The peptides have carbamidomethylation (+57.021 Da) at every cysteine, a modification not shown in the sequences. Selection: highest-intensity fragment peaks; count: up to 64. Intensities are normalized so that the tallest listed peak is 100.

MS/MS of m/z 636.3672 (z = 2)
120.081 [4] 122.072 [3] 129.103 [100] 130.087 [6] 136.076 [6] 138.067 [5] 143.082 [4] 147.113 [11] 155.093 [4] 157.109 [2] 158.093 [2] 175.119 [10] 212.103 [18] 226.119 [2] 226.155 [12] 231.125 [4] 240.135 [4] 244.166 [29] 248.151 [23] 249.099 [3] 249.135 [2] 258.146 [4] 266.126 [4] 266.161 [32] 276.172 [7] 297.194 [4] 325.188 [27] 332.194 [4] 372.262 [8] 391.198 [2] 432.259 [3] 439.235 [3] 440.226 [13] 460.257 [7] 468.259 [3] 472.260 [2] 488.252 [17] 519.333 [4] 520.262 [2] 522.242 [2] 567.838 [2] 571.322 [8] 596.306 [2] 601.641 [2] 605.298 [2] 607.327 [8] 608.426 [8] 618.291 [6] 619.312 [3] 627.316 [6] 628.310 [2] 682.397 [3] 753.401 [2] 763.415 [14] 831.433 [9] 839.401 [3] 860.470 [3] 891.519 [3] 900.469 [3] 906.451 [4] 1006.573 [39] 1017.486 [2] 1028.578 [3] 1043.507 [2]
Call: HKPNIYFKPK
Assignment confidence: very high
PTMs: none | Chemical formula: C62H94N16O13 | Share of listed intensity explained: 65% | Organism: Homo sapiens | Measured neutral mass: 1270.720 Da | Order not shown by the fragments: P3-I5
Labelled peaks:
F immonium: 120.081
y1-H2O: 129.103
y1-NH3: 130.087
Y immonium: 136.076
y1: 147.113
y2-H2O: 226.155
y2: 244.166
b2-H2O: 248.151
b2-NH3: 249.135
b2: 266.161
int(PNI): 325.188
y3: 372.262
int(NIY): 391.198
int(YFK): 439.235
int(PNIY): 488.252
y4: 519.333
y9²⁺: 567.838
y5: 682.397
b6: 753.401
int(PNIYFK): 763.415
b7: 900.469
y8: 1006.573
b8: 1028.578
Another precursor seems to contribute: RAPDQAAEIGSR (2+, m/z 635.83): y1 175.119, y4 432.259, b4 440.226, y8 831.433, b8 839.401, y10 1043.507

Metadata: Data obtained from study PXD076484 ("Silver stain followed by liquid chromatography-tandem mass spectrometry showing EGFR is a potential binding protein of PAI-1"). Organism: Homo sapiens. Experimental condition: strain: Panc-1; material: pancreatic ductal adenocarcinoma cells; treatment: pull-down with bait Flag-PAI-1; extract: anti-Flag immunoprecipitate. Digestion of the proteins employed trypsin. The mass spectrometer used was Q Exactive Plus, with HCD as the fragmentation method.